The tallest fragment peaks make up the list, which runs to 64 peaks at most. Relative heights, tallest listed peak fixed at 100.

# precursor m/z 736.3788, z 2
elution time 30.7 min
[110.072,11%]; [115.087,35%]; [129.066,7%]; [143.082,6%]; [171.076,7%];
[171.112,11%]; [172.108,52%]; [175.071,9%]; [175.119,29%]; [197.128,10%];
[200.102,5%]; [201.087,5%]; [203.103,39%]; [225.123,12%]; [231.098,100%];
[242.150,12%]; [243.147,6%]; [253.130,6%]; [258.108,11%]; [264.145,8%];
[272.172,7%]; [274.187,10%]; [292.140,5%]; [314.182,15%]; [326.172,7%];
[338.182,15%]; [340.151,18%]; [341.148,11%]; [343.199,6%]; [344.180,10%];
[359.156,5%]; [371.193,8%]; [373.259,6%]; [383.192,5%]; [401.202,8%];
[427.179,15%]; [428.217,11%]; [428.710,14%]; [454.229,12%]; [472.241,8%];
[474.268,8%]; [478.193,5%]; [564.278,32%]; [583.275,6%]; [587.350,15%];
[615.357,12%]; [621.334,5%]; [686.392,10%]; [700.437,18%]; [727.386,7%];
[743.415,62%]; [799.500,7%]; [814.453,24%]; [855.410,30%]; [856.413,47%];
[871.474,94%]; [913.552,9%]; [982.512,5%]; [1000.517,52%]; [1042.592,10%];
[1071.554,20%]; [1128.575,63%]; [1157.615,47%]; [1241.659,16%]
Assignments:
175.12 → y1 +R
274.19 → y2 +V
373.26 → y3 +V
615.36 → y5 +NQ
686.39 → y6 +A
743.42 → y7 +G
814.45 → y8 +A
871.47 → y9 +G
1000.52 → y10 +E
1071.55 → y11 +A
1128.58 → y12 +G
1241.66 → y13 +L
621.33 → y13++
231.10 → b2 +TE
344.18 → b3 +L
401.20 → b4 +G
472.24 → b5 +A
982.51 → y10-H2O
326.17 → b3-H2O
383.19 → b4-H2O
454.23 → b5-H2O
583.28 → b6-H2O
203.10 → a2
129.07 → internal GA
171.11 → internal LG
200.10 → internal AGA
201.09 → internal AE
242.15 → internal LGA
258.11 → internal GAE
371.19 → internal ELGA
Proposed sequence: TELGAEGAGANQVVR
Reliability: firm
Modifications: none; Matched intensity: 56%; Backbone bonds with an ion: 12 of 14; Observed mass: 1470.743 Da

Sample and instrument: The sample was prepared from Myxococcus xanthus DK 1622. Sample conditions: strain: DK1622 derivative. Enzyme: trypsin. Note that the instrument was Q Exactive.